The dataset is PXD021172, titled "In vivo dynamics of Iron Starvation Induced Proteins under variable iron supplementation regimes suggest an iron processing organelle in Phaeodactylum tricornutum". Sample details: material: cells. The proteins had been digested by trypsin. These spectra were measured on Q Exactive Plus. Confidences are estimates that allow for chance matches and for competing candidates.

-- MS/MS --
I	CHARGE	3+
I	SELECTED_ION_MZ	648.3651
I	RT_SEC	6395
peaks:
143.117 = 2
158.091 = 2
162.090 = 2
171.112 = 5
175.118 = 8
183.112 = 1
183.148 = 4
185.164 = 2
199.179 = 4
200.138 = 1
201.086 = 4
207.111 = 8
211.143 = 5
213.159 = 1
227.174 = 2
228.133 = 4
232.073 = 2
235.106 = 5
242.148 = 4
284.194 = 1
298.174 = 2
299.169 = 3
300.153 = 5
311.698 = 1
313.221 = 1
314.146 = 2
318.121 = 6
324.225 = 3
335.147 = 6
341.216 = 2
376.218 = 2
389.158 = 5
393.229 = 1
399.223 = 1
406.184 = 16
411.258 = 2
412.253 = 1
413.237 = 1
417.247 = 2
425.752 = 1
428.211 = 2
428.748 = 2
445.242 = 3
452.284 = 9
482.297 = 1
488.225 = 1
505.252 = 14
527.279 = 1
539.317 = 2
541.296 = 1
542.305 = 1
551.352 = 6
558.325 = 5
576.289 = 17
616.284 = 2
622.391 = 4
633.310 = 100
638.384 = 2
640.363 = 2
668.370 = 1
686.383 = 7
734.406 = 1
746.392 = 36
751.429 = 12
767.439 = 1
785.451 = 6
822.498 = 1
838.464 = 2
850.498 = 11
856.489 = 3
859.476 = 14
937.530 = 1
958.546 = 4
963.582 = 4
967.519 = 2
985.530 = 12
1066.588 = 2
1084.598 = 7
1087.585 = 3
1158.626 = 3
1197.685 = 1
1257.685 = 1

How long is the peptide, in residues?
The peptide has 18 residues.

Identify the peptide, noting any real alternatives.
FSPLLQVAEVLIGAVAC[+57.0215]R
Estimated confidence: near certain

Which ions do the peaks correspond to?
int(VA-CO) at 143.117 | y1-NH3 at 158.091 | int(VA) at 171.112 | y1 at 175.118 | int(PL-CO) at 183.148 | int(VL-CO) at 185.164 | int(LL-CO) at 199.179 | int(QV-CO) at 200.138 | int(AE) at 201.086 | a2 at 207.111 | int(PL) at 211.143 | int(VL) at 213.159 | int(LL) at 227.174 | int(QV) at 228.133 | int(AC[+57.0215]) at 232.073 | b2 at 235.106 | int(LQ) at 242.148 | int(LIG) at 284.194 | int(SPL) at 298.174 | int(QVA) at 299.169 | int(VAE) at 300.153 | b3-H2O at 314.146 | y2-NH3 at 318.121 | int(PLL) at 324.225 | y2 at 335.147 | int(LQV) at 341.216 | y3-NH3 at 389.158 | int(VAEV) at 399.223 | y3 at 406.184 | int(SPLL) at 411.258 | int(LQVA) at 412.253 | int(AEVL) at 413.237 | a4 at 417.247 | int(QVAE) at 428.211 | b4 at 445.242 | int(PLLQ) at 452.284 | y4-NH3 at 488.225 | y4 at 505.252 | int(PLLQV) at 551.352 | b5 at 558.325 | y5 at 576.289 | y6-NH3 at 616.284 | int(PLLQVA) at 622.391 | y6 at 633.310 | b6-H2O at 668.370 | b6 at 686.383 | y7 at 746.392 | b7-H2O at 767.439 | b7 at 785.451 | b8 at 856.489 | y8 at 859.476 | y9 at 958.546 | b9-H2O at 967.519 | b9 at 985.530 | b10-H2O at 1066.588 | b10 at 1084.598 | y10 at 1087.585 | y11 at 1158.626 | b11 at 1197.685 | y12 at 1257.685

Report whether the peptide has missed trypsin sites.
No site was missed.

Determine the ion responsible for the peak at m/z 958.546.
The identity of the m/z 958.546 peak is y9: the last 9 residues (VLIGAVACR), charge 1+.

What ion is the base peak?
Ion y6 is the peak at m/z 633.310: the last 6 residues (GAVACR), charge 1+.